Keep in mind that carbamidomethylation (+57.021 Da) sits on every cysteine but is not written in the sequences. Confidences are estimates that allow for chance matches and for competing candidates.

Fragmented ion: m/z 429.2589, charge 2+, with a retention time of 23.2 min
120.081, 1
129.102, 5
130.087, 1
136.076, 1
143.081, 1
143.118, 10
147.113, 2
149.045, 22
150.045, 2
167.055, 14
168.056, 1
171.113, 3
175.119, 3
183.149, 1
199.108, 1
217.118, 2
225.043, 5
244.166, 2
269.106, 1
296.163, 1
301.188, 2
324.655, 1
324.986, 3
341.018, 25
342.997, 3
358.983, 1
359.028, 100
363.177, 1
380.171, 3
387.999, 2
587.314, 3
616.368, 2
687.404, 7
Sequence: AVATTLGPK, probability 90%
Mods: none | Calculated mass: 856.5018 Da | Precursor mass error: +1.7 ppm | Matched intensity: 14% | Measured neutral mass: 856.503 Da
Fragment ions: 143.118 -> a2 | 687.404 -> y7 | 129.102 -> y1-H2O | 171.113 -> b2 | 147.113 -> y1 | 244.166 -> y2 | 301.188 -> y3 | 616.368 -> y6 | 130.087 -> y1-NH3

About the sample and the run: This one is from Sporothrix sp. Digestion of the proteins employed trypsin. The fragmentation method was HCD, and the measurements were made on Orbitrap Exploris 480.